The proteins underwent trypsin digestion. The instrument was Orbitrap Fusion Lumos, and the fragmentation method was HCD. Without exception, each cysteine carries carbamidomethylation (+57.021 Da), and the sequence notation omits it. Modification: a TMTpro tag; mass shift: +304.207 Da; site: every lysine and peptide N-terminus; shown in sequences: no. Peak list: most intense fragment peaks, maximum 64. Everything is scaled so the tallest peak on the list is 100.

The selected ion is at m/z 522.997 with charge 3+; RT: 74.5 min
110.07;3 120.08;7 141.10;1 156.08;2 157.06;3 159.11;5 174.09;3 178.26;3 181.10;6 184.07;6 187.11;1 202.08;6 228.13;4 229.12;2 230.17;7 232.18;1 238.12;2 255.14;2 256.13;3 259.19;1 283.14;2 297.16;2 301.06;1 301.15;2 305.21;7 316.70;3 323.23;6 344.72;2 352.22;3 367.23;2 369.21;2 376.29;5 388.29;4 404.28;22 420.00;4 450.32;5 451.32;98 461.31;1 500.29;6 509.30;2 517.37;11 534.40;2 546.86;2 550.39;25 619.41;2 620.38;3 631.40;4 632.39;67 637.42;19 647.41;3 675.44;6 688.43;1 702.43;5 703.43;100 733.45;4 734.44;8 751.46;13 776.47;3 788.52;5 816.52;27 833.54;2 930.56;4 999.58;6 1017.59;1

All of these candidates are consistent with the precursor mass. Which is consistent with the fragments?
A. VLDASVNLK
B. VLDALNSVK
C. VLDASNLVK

B, that is, VLDALNSVK. b and y ions matched to peaks: 5 for A, 11 for B and 7 for C.

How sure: near certain, 99%
Fragment ions: 159.11 [internal SV-CO], 174.09 [internal NS-CO], 184.07 [internal NS-H2O], 187.11 [internal SV], 202.08 [internal NS], 228.13 [internal LN], 229.12 [internal LD], 283.14 [internal NSV-H2O], 301.15 [internal NSV], 305.21 [cleaved tag], 367.23 [y4-H2O++], 376.29 [a1+], 404.28 [b1+], 451.32 [y1+], 517.37 [b2+], 550.39 [y2+], 619.41 [y3-H2O+], 632.39 [b3+], 637.42 [y3+], 675.44 [a4+], 703.43 [b4+], 733.45 [y4-H2O+], 734.44 [y4-NH3+], 751.46 [y4+], 788.52 [a5+], 816.52 [b5+], 930.56 [b6+], 999.58 [b7-H2O+], 1017.59 [b7+]